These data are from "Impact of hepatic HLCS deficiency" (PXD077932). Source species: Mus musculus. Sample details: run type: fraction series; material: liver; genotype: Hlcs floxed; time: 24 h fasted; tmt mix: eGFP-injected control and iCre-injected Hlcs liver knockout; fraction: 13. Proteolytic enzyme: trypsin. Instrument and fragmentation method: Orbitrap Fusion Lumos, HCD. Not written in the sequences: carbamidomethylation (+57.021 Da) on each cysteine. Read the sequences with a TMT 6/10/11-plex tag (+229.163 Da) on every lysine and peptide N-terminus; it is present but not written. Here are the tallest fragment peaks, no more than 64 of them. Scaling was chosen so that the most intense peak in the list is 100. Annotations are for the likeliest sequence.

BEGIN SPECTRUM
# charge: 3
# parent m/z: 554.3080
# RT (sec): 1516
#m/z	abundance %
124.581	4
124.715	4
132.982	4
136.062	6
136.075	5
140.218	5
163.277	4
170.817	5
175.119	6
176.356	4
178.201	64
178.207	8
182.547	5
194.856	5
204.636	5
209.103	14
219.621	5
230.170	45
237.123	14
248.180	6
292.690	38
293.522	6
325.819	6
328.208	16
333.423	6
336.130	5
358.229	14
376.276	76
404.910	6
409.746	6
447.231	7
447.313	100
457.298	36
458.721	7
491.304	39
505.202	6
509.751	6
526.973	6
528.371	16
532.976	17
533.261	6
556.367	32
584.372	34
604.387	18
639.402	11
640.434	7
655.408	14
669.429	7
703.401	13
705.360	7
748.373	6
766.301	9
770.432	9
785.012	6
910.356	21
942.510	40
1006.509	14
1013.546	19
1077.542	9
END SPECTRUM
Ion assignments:
ion	m/z
y1+ +K	376.276
y2+ +A	447.313
y3+ +H	584.372
y3++	292.690
y4+ +A	655.408
y4++	328.208
y5+ +D	770.432
b1+ +Q	358.229
b2+ +V	457.298
b3+ +V	556.367
b4+ +M(ox)	703.401
b7+ +STD	1006.509
b8+ +A	1077.542
b4-CH4SO+	639.402
b7-CH4SO+	942.510
b8-CH4SO+	1013.546
a3+	528.371
precursor-CH4SO+++	532.976
internal AH	209.103
tag ion	230.170
Top hit: QVVM(ox)STDAHAK (prob. 0.99)
Mods: oxidation on M4 | Molecular formula: C65[13C]8H123N17[15N]2O22S | Calculated mass: 1659.9020 Da | Precursor error: +0.1 ppm | Explained intensity: 62% | Bonds covered: 9 of 10 | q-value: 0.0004 | Source protein: Multimerin-2 (Mmrn2, A6H6E2) | Neutral mass: 1659.902 Da